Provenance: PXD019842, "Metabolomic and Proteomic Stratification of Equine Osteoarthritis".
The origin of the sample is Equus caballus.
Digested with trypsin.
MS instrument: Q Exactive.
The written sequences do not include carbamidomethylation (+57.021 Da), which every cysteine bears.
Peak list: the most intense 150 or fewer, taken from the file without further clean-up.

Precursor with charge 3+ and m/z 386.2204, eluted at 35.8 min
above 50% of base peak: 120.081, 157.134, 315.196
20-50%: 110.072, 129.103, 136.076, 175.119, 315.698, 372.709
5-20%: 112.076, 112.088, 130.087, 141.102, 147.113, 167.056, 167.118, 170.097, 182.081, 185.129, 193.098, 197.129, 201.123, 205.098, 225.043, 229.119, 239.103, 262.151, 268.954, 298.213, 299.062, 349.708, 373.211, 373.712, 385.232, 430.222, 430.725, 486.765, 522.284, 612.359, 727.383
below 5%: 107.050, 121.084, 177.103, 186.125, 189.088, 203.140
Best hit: LALDN(+0.98)GGLARR
ID confidence: 0.99
Alternative assignments: none
Precursor error: +2.9 ppm | Intensity explained: 54% | Cleavages seen: 6 of 10 | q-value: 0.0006 | Protein match: Inter-alpha-trypsin inhibitor heavy chain 4 (ITIH4, A0A3Q2H3F6) | Residues: 505-515 | Residues the ladder does not order: G6-R10
Ion assignments: imm R-NH3 = 112.088, a2 = 157.134, b2-H2O = 167.118, y1 = 175.119, b2 = 185.129, int LD-CO = 201.123, int LD = 229.119, b3 = 298.213, y6++ = 315.196, y6++ 13C = 315.698, y7++ = 372.709, y7++ 13C = 373.211, y7++ 13C2 = 373.712, y8++ = 430.222, y8++ 13C = 430.725, y9++ = 486.765, y10++ = 522.284, y6-NH3 = 612.359, y7-NH3 = 727.383